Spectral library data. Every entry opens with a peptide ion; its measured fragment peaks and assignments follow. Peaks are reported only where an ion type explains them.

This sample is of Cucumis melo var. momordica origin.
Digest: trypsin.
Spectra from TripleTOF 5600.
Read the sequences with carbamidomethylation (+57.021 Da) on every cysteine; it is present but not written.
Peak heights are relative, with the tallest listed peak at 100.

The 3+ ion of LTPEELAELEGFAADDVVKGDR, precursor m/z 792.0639
120.081	26	Imm-F
175.119	14	y1
187.146	15	a2
199.107	16	int TP
215.139	18	b2
227.103	18	int PE
314.173	6	int ELA
328.152	5	int TPE
347.168	8	y3
356.146	36	int PEE
441.237	4	b4
469.229	16	int PEEL
475.263	14	y4
540.264	9	int PEELA
574.326	15	y5
669.310	21	int PEELAE
673.398	10	y6
788.424	13	y7
902.956	13	y17(2+)
903.453	43	y8
974.486	33	y9
1045.526	43	y10
1192.595	12	y11
1249.614	58	y12
1378.652	10	y13
1491.743	17	y14
1620.779	15	y15
1691.812	29	y16
1933.941	17	y18
2062.985	20	y19
2160.034	100	y20
Est. probability: 99%

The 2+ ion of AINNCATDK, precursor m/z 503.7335
157.133	44	a2
185.128	17	b2
262.138	2	y2
299.166	2	b3
363.188	2	y3
411.677	2	y7(2+)
434.224	3	y4
494.737	1	precursor-H2O(2+)
495.218	2	precursor-NH3(2+)
594.255	4	y5
708.295	11	y6
804.329	2	y7-H2O
805.316	7	y7-NH3
822.337	100	y7
935.433	2	y8
Est. probability: 99%

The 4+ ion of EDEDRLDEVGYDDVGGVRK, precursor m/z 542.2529
102.054	19	a1
129.101	22	y1-H2O
136.075	41	Imm-Y
245.081	19	b2
314.122	10	b5-H2O(2+)
516.323	100	y5
582.805	16	y11(2+)
627.235	29	b5-H2O
638.324	13	y12-H2O(2+)
730.406	39	y7
740.318	16	b6-H2O
758.333	22	b6
845.441	45	y8
855.337	60	b7-H2O
873.349	16	b7
984.389	82	b8-H2O
1002.400	19	b8
1065.530	47	y10
1140.500	9	b10-H2O
1158.484	6	b10
Est. probability: 99%